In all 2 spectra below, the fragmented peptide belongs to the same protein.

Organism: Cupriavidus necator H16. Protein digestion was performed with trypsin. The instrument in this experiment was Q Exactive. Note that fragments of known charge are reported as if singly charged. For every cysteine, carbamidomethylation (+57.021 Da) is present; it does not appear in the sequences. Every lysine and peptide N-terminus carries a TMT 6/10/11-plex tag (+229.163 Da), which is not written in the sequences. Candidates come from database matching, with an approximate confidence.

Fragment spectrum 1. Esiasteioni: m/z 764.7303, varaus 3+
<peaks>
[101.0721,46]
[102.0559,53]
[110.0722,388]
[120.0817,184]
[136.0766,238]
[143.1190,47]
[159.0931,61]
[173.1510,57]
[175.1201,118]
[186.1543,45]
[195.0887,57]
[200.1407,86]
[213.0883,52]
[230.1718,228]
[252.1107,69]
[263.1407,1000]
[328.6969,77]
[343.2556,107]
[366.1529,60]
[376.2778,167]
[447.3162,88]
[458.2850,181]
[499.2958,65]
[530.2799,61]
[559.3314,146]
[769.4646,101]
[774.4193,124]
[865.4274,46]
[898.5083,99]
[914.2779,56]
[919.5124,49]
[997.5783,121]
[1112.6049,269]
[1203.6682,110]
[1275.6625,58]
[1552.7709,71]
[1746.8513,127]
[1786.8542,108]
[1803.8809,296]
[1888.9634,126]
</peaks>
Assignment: IDTPIEVDYYNHGGILPF
P(correct): 0.99
Annotation:
m/z 102.0559: Imm-E
m/z 110.0722: Imm-H
m/z 120.0817: Imm-F
m/z 136.0766: Imm-Y
m/z 195.0887: HG internal
m/z 230.1718: cleaved tag
m/z 252.1107: NH internal
m/z 263.1407: y2
m/z 343.2556: b1
m/z 366.1529: NHGG internal
m/z 458.2850: b2
m/z 559.3314: b3
m/z 769.4646: b5
m/z 865.4274: b13-17^2
m/z 898.5083: b6
m/z 997.5783: b7
m/z 1112.6049: b8
m/z 1275.6625: b9
m/z 1552.7709: b11
m/z 1746.8513: b13
m/z 1786.8542: b14-17
m/z 1803.8809: b14

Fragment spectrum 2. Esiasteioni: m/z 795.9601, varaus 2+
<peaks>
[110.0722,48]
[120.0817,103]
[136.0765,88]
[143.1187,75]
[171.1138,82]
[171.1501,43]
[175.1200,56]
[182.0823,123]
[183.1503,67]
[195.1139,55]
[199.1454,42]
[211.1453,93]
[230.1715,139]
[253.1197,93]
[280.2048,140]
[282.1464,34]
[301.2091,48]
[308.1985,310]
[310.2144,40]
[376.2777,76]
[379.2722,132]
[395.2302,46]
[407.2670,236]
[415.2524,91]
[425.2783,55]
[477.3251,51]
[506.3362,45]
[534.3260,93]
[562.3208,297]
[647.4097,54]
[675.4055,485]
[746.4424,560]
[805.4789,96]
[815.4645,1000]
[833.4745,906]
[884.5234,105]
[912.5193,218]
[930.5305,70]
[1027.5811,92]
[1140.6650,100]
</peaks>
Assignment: ANFLASPPLVVAY
P(correct): 0.99
Annotation:
m/z 120.0817: Imm-F
m/z 136.0765: Imm-Y
m/z 143.1187: VA-28 internal
m/z 171.1138: VA internal
m/z 171.1501: VV-28 internal
m/z 182.0823: y1
m/z 183.1503: PL-28 internal
m/z 195.1139: PP internal
m/z 199.1454: VV internal
m/z 211.1453: PL internal
m/z 230.1715: cleaved tag
m/z 253.1197: y2
m/z 282.1464: SPP internal
m/z 301.2091: b1
m/z 308.1985: PPL internal
m/z 310.2144: PLV internal
m/z 395.2302: SPPL internal
m/z 407.2670: PPLV internal
m/z 415.2524: b2
m/z 506.3362: PPLVV internal
m/z 534.3260: a3
m/z 562.3208: b3
m/z 647.4097: a4
m/z 675.4055: b4
m/z 746.4424: b5
m/z 805.4789: a6
m/z 815.4645: b6-18
m/z 833.4745: b6
m/z 912.5193: b7-18
m/z 930.5305: b7
m/z 1027.5811: b8
m/z 1140.6650: b9

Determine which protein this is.
Aconitate hydratase (acnA, Q0K8F1).

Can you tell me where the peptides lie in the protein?
ANFLASPPLVVAY (547-559), IDTPIEVDYYNHGGILPF (876-893).

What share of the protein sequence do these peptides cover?
3% of the sequence (31 out of 901 residues).